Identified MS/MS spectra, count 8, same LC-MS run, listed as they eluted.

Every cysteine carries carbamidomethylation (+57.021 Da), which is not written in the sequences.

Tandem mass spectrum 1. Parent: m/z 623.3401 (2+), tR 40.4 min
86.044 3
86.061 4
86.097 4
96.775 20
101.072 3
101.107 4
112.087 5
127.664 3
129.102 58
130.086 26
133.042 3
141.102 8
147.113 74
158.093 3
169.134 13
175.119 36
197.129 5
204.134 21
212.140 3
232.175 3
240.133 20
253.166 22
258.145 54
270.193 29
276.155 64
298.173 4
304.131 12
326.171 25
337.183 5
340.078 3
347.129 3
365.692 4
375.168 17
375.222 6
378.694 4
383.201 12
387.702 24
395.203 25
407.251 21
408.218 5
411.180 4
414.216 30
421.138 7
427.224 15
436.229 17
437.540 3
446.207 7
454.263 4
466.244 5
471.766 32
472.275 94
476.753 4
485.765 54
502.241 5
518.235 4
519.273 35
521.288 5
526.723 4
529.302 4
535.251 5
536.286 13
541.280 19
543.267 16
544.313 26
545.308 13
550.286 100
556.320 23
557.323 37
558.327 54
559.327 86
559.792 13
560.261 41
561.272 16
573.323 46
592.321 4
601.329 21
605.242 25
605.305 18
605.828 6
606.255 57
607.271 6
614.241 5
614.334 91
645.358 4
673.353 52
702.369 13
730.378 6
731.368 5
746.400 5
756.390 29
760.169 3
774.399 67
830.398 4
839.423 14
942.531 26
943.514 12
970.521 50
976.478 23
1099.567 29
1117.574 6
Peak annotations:
mz,ion
147.113,y1 +K
276.155,y2 +E
375.222,y3 +V
472.275,y4 +P
573.323,y5 +T
702.369,y6 +E
839.423,y7 +H
976.478,y8 +H
270.193,b2 +IR
407.251,b3 +H
544.313,b4 +H
673.353,b5 +E
337.183,b5 2+
774.399,b6 +T
387.702,b6 2+
436.229,b7 2+ +P
970.521,b8 +V
485.765,b8 2+
1099.567,b9 +E
550.286,b9 2+
129.102,y1-H2O
130.086,y1-NH3
258.145,y2-H2O
454.263,y4-H2O
253.166,b2-NH3
756.390,b6-H2O
378.694,b6-H2O 2+
427.224,b7-H2O 2+
476.753,b8-H2O 2+
541.280,b9-H2O 2+
645.358,a5
746.400,a6
942.531,a8
614.334,parent-H2O 2+
169.134,internal PV-CO
197.129,internal PV
298.173,internal TPV
326.171,internal PVE
86.097,imm(L/I)
101.107,imm(K)
112.087,imm(R-NH3)
Candidate: IRHHETPVEK
Estimated confidence: high
Alternatives: nothing close
Mods: none

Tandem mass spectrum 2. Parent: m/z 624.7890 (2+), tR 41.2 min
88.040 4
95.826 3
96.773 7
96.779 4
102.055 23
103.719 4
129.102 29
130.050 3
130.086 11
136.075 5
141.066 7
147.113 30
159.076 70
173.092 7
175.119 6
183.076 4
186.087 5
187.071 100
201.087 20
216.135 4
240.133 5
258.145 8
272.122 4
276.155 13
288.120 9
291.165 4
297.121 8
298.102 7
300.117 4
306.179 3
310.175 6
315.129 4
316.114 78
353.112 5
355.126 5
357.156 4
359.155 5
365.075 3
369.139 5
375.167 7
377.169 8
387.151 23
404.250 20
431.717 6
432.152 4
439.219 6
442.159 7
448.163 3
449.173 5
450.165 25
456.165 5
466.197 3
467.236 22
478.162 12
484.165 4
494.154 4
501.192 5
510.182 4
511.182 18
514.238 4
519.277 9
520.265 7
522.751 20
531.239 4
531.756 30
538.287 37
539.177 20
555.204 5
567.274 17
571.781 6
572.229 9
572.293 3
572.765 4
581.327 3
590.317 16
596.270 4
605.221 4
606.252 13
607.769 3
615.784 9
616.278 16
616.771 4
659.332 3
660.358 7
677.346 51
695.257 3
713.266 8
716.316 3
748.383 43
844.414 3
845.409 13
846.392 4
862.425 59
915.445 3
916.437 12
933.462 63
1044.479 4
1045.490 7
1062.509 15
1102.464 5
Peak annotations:
mz,ion
147.113,y1 +K
276.155,y2 +E
404.250,y3 +K
519.277,y4 +D
590.317,y5 +A
677.346,y6 +S
748.383,y7 +A
862.425,y8 +N
431.717,y8 2+
933.462,y9 +A
467.236,y9 2+
1062.509,y10 +E
531.756,y10 2+
567.274,y11 2+ +A
187.071,b2 +DA
316.114,b3 +E
387.151,b4 +A
501.192,b5 +N
572.229,b6 +A
1102.464,b11
129.102,y1-H2O
130.086,y1-NH3
258.145,y2-H2O
659.332,y6-H2O
844.414,y8-H2O
915.445,y9-H2O
916.437,y9-NH3
522.751,y10-H2O 2+
298.102,b3-H2O
369.139,b4-H2O
484.165,b5-NH3
555.204,b6-NH3
88.040,a1
159.076,a2
288.120,a3
359.155,a4
615.784,parent-H2O 2+
616.278,parent-NH3 2+
173.092,internal AE-CO
183.076,internal AE-H2O
186.087,internal AN
201.087,internal AE
272.122,internal AEA
297.121,internal EAN-H2O
315.129,internal EAN
102.055,imm(E)
Candidate: DAEANASADKEK
Estimated confidence: high
Alternatives: nothing close
Mods: none

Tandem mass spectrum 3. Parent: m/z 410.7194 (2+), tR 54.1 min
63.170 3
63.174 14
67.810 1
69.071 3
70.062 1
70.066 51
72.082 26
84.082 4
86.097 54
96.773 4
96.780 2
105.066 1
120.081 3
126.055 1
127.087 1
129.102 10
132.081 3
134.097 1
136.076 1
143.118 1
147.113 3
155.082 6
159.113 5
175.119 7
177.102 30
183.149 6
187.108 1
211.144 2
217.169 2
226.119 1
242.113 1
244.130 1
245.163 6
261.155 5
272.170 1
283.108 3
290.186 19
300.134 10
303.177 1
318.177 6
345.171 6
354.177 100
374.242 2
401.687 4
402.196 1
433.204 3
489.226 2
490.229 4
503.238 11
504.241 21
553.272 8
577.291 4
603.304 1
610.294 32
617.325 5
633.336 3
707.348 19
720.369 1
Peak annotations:
mz,ion
175.119,y1 +R
303.177,y2 +Q
553.272,y4 +SY
610.294,y5 +G
707.348,y6 +P
354.177,y6 2+
211.144,b2 +IP
345.171,y6-H2O 2+
183.149,a2
127.087,internal PG-CO
155.082,internal PG
242.113,internal PGS
70.066,imm(P)
86.097,imm(L/I)
136.076,imm(Y)
Candidate: IPGSYQR
Estimated confidence: fairly high
Alternatives: nothing close
Mods: none

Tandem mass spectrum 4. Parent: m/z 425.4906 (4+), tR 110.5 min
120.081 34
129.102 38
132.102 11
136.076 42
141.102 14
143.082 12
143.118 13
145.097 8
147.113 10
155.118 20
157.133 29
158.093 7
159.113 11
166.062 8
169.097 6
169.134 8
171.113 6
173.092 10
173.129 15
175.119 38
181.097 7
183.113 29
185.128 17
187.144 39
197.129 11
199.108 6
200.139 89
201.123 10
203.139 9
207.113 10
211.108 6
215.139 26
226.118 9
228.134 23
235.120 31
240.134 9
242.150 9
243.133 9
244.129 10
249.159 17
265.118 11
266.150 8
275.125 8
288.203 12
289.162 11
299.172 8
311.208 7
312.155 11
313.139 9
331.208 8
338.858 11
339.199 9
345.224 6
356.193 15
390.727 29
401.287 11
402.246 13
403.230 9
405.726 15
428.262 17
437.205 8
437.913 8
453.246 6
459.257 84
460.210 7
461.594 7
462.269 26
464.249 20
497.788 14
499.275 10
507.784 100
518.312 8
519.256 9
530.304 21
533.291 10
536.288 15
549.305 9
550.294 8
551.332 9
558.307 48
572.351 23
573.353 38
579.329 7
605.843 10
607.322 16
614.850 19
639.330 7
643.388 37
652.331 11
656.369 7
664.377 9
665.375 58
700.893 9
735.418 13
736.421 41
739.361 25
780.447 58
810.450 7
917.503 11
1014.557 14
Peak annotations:
mz,ion
175.119,y1 +R
289.162,y2 +N
402.246,y3 +I
530.304,y4 +Q
643.388,y5 +L
780.447,y6 +H
390.727,y6 2+
917.503,y7 +H
459.257,y7 2+
1014.557,y8 +P
507.784,y8 2+
338.858,y8 3+
558.307,y9 2+ +T
614.850,y10 2+ +I
665.375,y11 2+ +T
700.893,y12 2+ +A
228.134,b2 +NL
299.172,b3 +A
158.093,y1-NH3
499.275,y8-NH3 2+
549.305,y9-H2O 2+
605.843,y10-H2O 2+
656.369,y11-H2O 2+
211.108,b2-NH3
453.246,b5-H2O
200.139,a2
143.082,internal AA
145.097,internal AT-CO
157.133,internal LA-CO
171.113,internal TP-CO
173.092,internal AT
181.097,internal TP-H2O
185.128,internal LA
187.144,internal TI-CO
197.129,internal TI-H2O
199.108,internal TP
215.139,internal TI
226.118,internal AAT-H2O
235.120,internal PH
242.150,internal LQ
244.129,internal AAT
275.125,internal HH
356.193,internal QIN
Candidate: NLAATITPHHLQINR
Estimated confidence: high
Alternatives: nothing close
Mods: none

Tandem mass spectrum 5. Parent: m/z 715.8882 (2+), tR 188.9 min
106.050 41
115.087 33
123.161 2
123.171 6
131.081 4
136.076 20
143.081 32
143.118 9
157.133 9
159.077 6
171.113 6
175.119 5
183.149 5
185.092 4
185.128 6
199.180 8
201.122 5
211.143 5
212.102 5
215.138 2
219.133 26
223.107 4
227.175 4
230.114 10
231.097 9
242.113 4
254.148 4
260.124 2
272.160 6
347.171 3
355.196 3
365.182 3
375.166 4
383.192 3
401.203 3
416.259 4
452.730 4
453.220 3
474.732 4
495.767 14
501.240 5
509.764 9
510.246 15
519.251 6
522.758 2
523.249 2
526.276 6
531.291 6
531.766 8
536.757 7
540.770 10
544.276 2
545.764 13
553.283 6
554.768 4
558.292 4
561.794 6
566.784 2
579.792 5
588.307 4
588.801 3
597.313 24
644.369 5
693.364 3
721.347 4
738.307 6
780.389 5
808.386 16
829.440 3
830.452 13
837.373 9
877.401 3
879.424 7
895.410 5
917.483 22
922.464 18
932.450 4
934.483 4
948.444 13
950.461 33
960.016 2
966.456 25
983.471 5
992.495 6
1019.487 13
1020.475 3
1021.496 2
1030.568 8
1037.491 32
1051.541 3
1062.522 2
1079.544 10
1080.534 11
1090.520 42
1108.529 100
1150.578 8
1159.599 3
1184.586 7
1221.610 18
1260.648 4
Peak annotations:
mz,ion
175.119,y1 +R
416.259,y3 +QI
531.291,y4 +D
644.369,y5 +I
830.452,y6 +W
917.483,y7 +S
1030.568,y8 +L
1159.599,y9 +E
1260.648,y10 +T
171.113,b2 +AV
272.160,b3 +T
401.203,b4 +E
254.148,b3-H2O
383.192,b4-H2O
143.118,a2
Candidate: AVTELSWIDQIR
Estimated confidence: fairly high
Alternatives: nothing close
Mods: none

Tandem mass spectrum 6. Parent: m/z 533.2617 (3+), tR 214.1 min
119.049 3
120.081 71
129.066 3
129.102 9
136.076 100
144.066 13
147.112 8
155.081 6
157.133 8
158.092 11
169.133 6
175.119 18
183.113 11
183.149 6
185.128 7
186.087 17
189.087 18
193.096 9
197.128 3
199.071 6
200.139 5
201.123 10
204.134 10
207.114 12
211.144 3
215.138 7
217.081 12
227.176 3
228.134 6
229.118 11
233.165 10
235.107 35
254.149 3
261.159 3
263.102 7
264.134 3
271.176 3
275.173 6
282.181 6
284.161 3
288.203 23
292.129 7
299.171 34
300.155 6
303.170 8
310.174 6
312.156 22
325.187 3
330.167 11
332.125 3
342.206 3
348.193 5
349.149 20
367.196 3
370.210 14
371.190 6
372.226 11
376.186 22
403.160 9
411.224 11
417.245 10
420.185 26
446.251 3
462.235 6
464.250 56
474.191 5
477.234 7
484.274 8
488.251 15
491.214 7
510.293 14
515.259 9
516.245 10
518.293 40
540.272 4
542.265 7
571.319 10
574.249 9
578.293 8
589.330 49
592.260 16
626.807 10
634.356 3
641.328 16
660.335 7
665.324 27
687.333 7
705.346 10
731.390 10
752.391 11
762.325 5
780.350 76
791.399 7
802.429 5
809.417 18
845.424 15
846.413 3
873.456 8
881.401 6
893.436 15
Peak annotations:
mz,ion
147.112,y1 +K
310.174,y2 +Y
367.196,y3 +G
464.250,y4 +P
578.293,y5 +N
665.324,y6 +S
780.350,y7 +D
893.436,y8 +L
217.081,b2 +DT
330.167,b3 +L
477.234,b4 +F
592.260,b5 +D
705.346,b6 +L
129.102,y1-H2O
199.071,b2-H2O
312.156,b3-H2O
574.249,b5-H2O
687.333,b6-H2O
189.087,a2
376.186,internal LFD
120.081,imm(F)
136.076,imm(Y)
Candidate: DTLFDLLDSNPGYK
Estimated confidence: high
Alternatives: nothing close
Mods: none

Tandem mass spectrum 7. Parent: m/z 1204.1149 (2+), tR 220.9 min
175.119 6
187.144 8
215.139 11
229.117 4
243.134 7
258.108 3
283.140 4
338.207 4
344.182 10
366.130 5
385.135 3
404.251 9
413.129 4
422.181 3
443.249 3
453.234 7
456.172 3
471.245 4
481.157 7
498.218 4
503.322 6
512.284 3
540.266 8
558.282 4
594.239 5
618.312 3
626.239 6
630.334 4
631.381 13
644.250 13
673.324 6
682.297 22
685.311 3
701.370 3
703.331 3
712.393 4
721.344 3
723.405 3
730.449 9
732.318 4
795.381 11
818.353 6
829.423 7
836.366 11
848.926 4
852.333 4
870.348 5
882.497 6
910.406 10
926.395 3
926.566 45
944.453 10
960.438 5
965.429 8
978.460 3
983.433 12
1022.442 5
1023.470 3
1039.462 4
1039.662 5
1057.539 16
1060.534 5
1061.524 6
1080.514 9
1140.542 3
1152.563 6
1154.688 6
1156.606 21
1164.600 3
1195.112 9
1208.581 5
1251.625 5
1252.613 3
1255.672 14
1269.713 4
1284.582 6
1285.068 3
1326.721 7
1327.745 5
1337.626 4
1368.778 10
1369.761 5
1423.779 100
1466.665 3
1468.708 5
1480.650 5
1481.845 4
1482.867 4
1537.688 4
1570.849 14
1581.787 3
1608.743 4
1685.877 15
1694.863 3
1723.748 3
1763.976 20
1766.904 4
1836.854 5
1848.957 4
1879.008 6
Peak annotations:
mz,ion
175.119,y1 +R
630.334,y5
701.370,y6 +A
829.423,y7 +Q
944.453,y8 +D
1057.539,y9 +L
1156.606,y10 +V
1255.672,y11 +V
1368.778,y12 +L
1481.845,y13 +L
1763.976,y16 +PGQ
882.497,y16 2+
1879.008,y17 +D
644.250,b6
926.395,b9 +PGQ
1039.462,b10 +L
1152.563,b11 +L
1251.625,b12 +V
413.129,b4-NH3
626.239,b6-H2O
1022.442,b10-NH3
1195.112,parent-H2O 2+
283.140,internal PGQ
Candidate: QGDEVDPGQLLVVLDQAQQQAR
Estimated confidence: high
Alternatives: nothing close
Mods: none
Likely co-fragmented peptide: ELLDSYDFPGDDIPVVQVSGLK [z=2] - b2 243.134, y4 404.251, b4 471.245, y5 503.322, b5 558.282, y6 631.381, b6 721.344, y7 730.449, b7 836.366, y9 926.566, b8 983.433, y12 1269.713, y13 1326.721, y14 1423.779, b13 1480.650, y15 1570.849, y16 1685.877

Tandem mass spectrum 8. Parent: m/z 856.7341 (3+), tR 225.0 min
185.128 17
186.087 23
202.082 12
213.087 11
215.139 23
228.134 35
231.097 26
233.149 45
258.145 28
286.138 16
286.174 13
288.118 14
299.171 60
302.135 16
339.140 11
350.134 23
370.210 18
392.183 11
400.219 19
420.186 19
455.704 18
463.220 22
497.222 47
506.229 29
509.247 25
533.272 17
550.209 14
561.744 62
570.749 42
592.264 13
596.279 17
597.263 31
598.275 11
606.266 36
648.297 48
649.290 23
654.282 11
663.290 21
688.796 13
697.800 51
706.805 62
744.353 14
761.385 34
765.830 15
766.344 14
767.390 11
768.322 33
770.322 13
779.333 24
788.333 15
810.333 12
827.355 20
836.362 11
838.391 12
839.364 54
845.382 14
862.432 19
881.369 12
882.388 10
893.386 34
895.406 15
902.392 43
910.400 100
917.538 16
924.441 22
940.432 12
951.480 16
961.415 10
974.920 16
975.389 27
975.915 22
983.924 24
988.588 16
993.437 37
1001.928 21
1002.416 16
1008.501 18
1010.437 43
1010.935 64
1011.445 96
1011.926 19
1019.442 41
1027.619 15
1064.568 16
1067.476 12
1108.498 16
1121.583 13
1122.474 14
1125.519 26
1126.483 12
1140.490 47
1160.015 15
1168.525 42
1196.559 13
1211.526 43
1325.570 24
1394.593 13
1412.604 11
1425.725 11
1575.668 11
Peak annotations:
mz,ion
233.149,y2 +LT
202.082,b2 +SN
339.140,b3 +H
509.247,b5 +GL
596.279,b6 +S
768.322,b8 +GD
839.364,b9 +A
420.186,b9 2+
910.400,b10 +A
455.704,b10 2+
1011.445,b11 +T
506.229,b11 2+
1140.490,b12 +E
570.749,b12 2+
1211.526,b13 +A
606.266,b13 2+
1325.570,b14 +N
663.290,b14 2+
1412.604,b15 +S
706.805,b15 2+
1575.668,b16 +Y
788.333,b16 2+
902.392,b18 2+ +ID
983.924,b19 2+ +Y
1019.442,b20 2+ +A
1168.525,b23 2+ +INA
215.139,y2-H2O
286.174,y3-H2O
400.219,y4-H2O
862.432,y8-H2O
993.437,b11-H2O
497.222,b11-H2O 2+
1122.474,b12-H2O
561.744,b12-H2O 2+
597.263,b13-H2O 2+
654.282,b14-H2O 2+
1394.593,b15-H2O
697.800,b15-H2O 2+
779.333,b16-H2O 2+
836.362,b17-NH3 2+
974.920,b19-H2O 2+
1010.437,b20-H2O 2+
1010.935,b20-NH3 2+
1067.476,b21-NH3 2+
1160.015,b23-NH3 2+
185.128,internal AI
186.087,internal AN
213.087,internal TE-H2O
228.134,internal IN
231.097,internal TE
258.145,internal GLS
299.171,internal AIN
302.135,internal ATE
350.134,internal DYA
370.210,internal AINA
392.183,internal YID
463.220,internal IDYA
Candidate: SNHGLSGDAATEANSYIDYAINALT
Estimated confidence: high
Alternatives: nothing close
Mods: none

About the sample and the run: Experimental condition: organism: Synechococcus; treatment: cyanophage infection. Proteolytic enzyme: trypsin. The spectra come from Q Exactive, and fragmentation was by HCD.